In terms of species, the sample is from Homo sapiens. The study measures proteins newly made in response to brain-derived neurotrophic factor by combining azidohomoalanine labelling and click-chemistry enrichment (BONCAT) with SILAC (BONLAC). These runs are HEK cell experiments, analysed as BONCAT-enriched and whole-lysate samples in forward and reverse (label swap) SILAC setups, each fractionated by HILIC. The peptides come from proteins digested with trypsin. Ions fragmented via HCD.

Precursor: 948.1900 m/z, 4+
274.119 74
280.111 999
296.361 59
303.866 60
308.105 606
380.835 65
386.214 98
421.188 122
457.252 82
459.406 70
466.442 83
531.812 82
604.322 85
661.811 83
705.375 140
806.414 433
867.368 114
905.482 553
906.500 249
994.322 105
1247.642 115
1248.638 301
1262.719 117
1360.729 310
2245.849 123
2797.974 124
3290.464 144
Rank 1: C(+57.02)FIC(+57.02)NSQDPYHETLNPDSHLIENVVTTFAPNR isolated at M+1
Certainty: possible, 45%
Lower-ranked matches: C(+57.02)FIC(+57.02)N(+0.98)SQDPYHETLNPDSHLIENVVTTFAPNR - unlikely, 15%; C(+57.02)FIC(+57.02)NSQDPYHETLN(+0.98)PDSHLIENVVTTFAPNR - unlikely, 15%; C(+57.02)FIC(+57.02)NSQ(+0.98)DPYHETLNPDSHLIENVVTTFAPNR - unlikely, 10%
Species: Homo sapiens | Precursor neutral mass: 3788.731 Da (M+1 peak)
Interpreted peaks (first sequence):
m/z 386.214: y3
m/z 457.252: y4
m/z 604.322: y5
m/z 705.375: y6
m/z 806.414: y7
m/z 905.482: y8
m/z 1247.642: y11
m/z 1360.729: y12
m/z 308.105: b2
m/z 421.188: b3
m/z 280.111: a2
m/z 274.119: internal IC(+57.02)
m/z 1248.638: y11 13C